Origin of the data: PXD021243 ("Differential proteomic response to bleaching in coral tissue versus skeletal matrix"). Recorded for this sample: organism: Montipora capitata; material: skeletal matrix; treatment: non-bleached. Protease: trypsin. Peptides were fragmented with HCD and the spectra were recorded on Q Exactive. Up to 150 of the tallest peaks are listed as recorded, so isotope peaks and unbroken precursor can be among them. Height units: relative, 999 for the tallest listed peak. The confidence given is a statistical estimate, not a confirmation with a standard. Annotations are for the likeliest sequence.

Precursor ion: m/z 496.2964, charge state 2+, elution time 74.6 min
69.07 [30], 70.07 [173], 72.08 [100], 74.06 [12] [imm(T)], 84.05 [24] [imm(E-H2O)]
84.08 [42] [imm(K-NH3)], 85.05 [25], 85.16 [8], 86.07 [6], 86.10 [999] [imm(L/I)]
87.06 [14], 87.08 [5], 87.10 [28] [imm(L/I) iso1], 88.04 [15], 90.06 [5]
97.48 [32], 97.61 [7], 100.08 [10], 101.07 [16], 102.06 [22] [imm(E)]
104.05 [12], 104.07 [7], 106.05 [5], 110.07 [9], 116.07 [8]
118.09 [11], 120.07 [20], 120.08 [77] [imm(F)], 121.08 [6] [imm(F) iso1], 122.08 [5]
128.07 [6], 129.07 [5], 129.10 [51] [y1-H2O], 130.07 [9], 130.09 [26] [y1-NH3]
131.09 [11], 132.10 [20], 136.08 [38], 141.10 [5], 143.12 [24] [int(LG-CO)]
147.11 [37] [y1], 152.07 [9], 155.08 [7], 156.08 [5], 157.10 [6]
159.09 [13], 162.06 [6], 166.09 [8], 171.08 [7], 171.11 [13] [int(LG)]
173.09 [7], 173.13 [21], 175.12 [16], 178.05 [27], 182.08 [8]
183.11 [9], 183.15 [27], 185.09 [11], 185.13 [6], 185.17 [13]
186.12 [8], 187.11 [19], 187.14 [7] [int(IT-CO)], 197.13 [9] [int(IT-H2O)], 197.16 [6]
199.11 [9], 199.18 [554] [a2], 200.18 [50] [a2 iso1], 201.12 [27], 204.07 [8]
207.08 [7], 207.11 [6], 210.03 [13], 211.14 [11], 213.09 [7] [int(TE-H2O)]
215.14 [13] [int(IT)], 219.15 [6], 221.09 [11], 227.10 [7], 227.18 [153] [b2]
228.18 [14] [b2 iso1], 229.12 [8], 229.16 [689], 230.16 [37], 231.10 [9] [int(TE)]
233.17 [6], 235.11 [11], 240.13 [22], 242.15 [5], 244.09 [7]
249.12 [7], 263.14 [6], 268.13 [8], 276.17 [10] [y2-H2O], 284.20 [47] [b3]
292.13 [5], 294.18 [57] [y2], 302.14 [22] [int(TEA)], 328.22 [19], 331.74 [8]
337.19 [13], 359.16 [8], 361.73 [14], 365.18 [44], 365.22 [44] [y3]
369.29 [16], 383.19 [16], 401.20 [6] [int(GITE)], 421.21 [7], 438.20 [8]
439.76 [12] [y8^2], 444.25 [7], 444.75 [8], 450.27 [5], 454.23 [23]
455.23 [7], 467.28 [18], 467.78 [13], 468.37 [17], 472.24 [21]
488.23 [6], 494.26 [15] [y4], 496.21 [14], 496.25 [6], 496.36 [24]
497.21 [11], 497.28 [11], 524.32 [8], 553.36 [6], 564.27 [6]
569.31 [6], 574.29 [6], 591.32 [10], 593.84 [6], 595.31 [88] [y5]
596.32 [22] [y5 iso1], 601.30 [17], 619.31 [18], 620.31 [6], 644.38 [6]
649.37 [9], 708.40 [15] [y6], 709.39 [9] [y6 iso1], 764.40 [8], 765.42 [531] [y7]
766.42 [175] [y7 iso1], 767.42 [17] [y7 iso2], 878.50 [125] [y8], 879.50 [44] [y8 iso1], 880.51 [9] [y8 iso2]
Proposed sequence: ILGITEAFK
Probability correct: 99%
PTMs: none | Matched intensity: 61% | Bonds covered: 8 of 8 | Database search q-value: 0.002 | Precursor neutral mass: 990.578 Da